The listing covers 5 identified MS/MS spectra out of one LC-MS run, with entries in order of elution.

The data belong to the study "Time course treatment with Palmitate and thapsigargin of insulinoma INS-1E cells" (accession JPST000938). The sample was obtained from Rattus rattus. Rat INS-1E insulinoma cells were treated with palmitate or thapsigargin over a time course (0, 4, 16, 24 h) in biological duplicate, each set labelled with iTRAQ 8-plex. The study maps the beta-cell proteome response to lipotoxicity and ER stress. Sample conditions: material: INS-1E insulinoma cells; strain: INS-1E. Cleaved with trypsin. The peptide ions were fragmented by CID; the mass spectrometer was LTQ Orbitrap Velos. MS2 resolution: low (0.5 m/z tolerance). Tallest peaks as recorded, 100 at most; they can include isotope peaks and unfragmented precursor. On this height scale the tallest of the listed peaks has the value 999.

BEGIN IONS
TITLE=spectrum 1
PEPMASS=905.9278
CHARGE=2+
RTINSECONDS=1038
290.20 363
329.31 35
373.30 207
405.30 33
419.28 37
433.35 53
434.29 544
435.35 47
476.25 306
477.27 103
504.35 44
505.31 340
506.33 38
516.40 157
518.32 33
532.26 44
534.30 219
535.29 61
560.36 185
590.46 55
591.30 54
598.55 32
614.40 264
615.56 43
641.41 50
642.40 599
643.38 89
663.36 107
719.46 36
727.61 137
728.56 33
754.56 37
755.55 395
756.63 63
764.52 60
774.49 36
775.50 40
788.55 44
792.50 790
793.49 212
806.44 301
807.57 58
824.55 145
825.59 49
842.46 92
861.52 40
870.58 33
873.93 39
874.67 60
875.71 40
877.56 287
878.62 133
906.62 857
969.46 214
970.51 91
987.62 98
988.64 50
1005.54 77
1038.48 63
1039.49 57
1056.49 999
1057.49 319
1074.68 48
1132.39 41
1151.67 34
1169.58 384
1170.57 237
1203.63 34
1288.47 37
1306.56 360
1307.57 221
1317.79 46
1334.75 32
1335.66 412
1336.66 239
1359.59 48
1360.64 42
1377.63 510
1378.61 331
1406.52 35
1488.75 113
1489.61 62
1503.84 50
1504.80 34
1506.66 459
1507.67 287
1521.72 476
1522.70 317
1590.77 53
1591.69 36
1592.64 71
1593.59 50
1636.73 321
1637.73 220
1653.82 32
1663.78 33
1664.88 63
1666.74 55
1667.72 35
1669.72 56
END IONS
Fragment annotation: 290.20 y(2) | 405.30 y(3) | 476.25 y(4) | 591.30 y(5) | 719.46 y(6) | 806.44 y(7) | 969.46 y(8) | 1056.49 y(9) | 1169.58 y(10) | 1306.56 y(11) | 1377.63 y(12) | 434.29 b(1) | 505.31 b(2) | 642.40 b(3) | 755.55 b(4) | 842.46 b(5) | 1005.54 b(6) | 1335.66 b(9) | 1521.72 b(11) | 1636.73 b(12) | 1038.48 y(9)-H2O | 1359.59 y(12)-H2O | 824.55 b(5)-H2O | 987.62 b(6)-H2O | 1074.68 b(7)-H2O | 1203.63 b(8)-NH3 | 1317.79 b(9)-H2O | 1503.84 b(11)-H2O | 614.40 a(3) | 727.61 a(4) | 435.35 b(1) isotope | 506.33 b(2) isotope | 643.38 b(3) isotope | 756.63 b(4) isotope | 807.57 y(7) isotope | 825.59 b(5)-H2O isotope | 970.51 y(8) isotope | 988.64 b(6)-H2O isotope | 1057.49 y(9) isotope | 1170.57 y(10) isotope | 1307.57 y(11) isotope | 1336.66 b(9) isotope | 1378.61 y(12) isotope | 1522.70 b(11) isotope | 1637.73 b(12) isotope
Best candidate: [+304.2054]-EAHISYSQDADDR 0.99
Modifications: an iTRAQ 8-plex tag on the N-terminus
Bond coverage: 12 of 12
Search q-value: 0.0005

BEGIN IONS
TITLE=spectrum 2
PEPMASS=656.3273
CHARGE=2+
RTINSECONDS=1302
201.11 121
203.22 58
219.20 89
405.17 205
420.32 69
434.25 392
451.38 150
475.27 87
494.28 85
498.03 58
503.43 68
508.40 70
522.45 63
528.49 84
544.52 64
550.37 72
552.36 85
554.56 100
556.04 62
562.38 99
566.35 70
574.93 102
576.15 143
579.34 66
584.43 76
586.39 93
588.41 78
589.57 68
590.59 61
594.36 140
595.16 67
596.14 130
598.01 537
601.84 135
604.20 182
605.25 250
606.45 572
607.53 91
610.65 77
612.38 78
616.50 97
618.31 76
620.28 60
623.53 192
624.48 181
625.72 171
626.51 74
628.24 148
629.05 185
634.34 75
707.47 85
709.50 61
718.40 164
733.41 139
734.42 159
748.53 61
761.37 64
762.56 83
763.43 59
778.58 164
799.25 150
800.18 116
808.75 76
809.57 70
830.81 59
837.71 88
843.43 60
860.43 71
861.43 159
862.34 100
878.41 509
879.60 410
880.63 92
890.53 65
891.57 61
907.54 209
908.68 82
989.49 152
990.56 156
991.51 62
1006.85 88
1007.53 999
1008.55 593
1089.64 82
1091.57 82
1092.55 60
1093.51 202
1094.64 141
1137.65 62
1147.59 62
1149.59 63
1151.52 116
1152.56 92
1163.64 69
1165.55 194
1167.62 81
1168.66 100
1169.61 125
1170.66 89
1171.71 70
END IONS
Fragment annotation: 405.17 y(3) | 605.25 y(5) | 718.40 y(6) | 878.41 y(7) | 434.25 b(1) | 594.36 b(2) | 707.47 b(3) | 907.54 b(5) | 1137.65 b(7) | 860.43 y(7)-H2O | 861.43 y(7)-NH3 | 990.56 b(6)-H2O | 566.35 a(2) | 595.16 b(2) isotope | 862.34 y(7)-NH3 isotope | 908.68 b(5) isotope | 991.51 b(6)-H2O isotope
Best candidate: [+304.2054]-EC[+57.0215]LAETER 0.99
Modifications: an iTRAQ 8-plex tag on the N-terminus and carbamidomethylation on C2
Bond coverage: 5 of 7
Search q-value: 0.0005

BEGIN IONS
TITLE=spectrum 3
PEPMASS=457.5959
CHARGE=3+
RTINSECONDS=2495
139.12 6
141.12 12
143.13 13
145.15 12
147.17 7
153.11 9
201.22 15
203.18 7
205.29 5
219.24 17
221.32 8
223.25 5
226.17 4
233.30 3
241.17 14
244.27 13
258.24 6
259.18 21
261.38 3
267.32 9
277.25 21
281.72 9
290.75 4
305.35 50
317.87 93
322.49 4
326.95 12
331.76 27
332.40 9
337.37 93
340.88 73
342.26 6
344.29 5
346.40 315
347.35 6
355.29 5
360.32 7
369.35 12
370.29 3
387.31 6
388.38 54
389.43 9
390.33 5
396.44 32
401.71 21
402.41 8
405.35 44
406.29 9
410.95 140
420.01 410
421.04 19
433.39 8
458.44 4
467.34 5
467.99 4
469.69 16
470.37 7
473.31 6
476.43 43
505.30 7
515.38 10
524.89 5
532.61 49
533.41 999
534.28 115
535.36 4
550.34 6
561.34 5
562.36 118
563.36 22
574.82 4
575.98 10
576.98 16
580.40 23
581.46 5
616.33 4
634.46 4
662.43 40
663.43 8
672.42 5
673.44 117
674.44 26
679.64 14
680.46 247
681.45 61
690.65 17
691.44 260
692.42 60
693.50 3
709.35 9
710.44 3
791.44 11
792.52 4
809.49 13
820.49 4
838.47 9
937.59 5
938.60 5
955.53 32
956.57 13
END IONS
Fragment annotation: 580.40 y(2) | 562.36 b(3) | 673.44 b(4)-NH3 | 581.46 y(2) isotope | 674.44 b(4)-NH3 isotope
Best candidate: [+304.2054]-GAEQTEK[+304.2054] 0.90
Modifications: an iTRAQ 8-plex tag on the N-terminus and an iTRAQ 8-plex tag on K7
Bond coverage: 2 of 6
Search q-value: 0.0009

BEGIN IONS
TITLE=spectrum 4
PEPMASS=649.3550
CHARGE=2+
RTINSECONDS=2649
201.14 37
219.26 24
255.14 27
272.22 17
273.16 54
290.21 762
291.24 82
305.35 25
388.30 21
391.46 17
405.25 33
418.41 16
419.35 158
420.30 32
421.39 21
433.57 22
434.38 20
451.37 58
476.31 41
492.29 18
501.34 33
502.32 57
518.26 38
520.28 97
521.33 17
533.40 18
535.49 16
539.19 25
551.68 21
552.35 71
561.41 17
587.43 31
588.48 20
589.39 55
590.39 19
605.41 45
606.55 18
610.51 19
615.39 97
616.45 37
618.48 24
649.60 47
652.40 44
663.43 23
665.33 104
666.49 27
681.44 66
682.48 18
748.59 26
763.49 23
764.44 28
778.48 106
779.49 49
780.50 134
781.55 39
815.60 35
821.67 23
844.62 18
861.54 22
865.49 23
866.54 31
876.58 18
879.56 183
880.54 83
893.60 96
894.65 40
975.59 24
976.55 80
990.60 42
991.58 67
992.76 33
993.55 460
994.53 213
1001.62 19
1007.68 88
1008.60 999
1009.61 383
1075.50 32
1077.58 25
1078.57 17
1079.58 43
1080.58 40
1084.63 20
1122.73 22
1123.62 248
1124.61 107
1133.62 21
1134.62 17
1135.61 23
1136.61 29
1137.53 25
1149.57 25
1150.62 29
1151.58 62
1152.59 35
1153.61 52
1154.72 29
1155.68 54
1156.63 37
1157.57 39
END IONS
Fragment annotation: 290.21 y(2) | 405.25 y(3) | 518.26 y(4) | 665.33 y(5) | 778.48 y(6) | 879.56 y(7) | 419.35 b(1) | 520.28 b(2) | 780.50 b(4) | 893.60 b(5) | 1008.60 b(6) | 1123.62 b(7) | 273.16 y(2)-NH3 | 501.34 y(4)-NH3 | 861.54 y(7)-H2O | 502.32 b(2)-H2O | 615.39 b(3)-H2O | 763.49 b(4)-NH3 | 990.60 b(6)-H2O | 991.58 b(6)-NH3 | 605.41 a(3) | 420.30 b(1) isotope | 521.33 b(2) isotope | 666.49 y(5) isotope | 779.49 y(6) isotope | 781.55 b(4) isotope | 880.54 y(7) isotope | 894.65 b(5) isotope | 992.76 b(6)-NH3 isotope | 1009.61 b(6) isotope | 1124.61 b(7) isotope
Best candidate: [+304.2054]-NTLFLDDR 0.99
Modifications: an iTRAQ 8-plex tag on the N-terminus
Bond coverage: 7 of 7
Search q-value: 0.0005

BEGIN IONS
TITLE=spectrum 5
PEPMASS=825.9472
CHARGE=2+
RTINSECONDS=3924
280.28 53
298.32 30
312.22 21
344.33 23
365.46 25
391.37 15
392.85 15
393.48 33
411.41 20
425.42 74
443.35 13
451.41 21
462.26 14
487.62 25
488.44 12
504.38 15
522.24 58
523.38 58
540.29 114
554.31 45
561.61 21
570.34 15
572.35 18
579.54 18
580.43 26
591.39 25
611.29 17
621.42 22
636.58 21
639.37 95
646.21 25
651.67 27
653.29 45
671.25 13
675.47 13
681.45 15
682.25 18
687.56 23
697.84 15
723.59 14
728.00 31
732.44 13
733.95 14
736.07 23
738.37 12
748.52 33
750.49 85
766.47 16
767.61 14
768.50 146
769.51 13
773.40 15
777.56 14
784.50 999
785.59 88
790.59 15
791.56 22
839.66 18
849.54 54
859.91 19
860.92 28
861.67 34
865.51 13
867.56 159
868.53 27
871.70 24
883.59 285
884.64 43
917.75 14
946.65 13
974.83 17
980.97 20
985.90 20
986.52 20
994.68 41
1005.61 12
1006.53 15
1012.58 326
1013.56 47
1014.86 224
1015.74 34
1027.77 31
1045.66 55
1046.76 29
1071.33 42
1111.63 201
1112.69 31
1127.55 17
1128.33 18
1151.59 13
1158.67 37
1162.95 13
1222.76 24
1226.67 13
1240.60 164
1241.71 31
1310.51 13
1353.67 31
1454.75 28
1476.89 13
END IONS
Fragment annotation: 487.62 y(5)++
Best candidate: [+304.2054]-SMGPAHWEK[+304.2054] 0.90
Modifications: an iTRAQ 8-plex tag on the N-terminus and an iTRAQ 8-plex tag on K9
Bond coverage: 1 of 8
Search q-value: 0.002